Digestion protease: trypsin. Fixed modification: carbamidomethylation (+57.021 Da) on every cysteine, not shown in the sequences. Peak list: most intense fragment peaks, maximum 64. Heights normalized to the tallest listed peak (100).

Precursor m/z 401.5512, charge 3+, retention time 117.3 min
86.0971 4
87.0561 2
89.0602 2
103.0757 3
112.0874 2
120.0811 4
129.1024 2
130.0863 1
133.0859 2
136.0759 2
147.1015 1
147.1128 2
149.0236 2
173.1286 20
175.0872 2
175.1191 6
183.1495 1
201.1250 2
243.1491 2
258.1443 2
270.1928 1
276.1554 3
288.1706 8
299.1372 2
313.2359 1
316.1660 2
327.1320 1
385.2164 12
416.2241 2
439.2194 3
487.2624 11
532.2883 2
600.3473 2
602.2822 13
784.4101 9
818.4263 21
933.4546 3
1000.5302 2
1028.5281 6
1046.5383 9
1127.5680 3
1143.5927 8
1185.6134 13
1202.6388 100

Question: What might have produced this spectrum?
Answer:
- RIDFNRPER: firm

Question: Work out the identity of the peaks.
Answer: 86.0971 [immonium L/I], 87.0561 [immonium N], 112.0874 [immonium R-NH3], 120.0811 [immonium F], 175.1191 [y1], 270.1928 [b2], 385.2164 [b3], 532.2883 [b4], 818.4263 [y6], 933.4546 [y7], 1000.5302 [a8], 1028.5281 [b8], 1046.5383 [y8], 1202.6388 [prec]

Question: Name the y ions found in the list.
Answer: y1, y6, y7 and y8.

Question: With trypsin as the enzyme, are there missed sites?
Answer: 1, on the C-terminal side of R1.

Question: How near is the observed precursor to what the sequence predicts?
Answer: The calculated m/z comes out at 401.5511, for an error of +0.1 ppm.

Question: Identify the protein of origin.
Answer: Uncharacterized protein (EGV97_07840, A0A1V3BLI8, Helicobacter pylori), residues 195 to 203 (other genes whose proteins hold it: 24).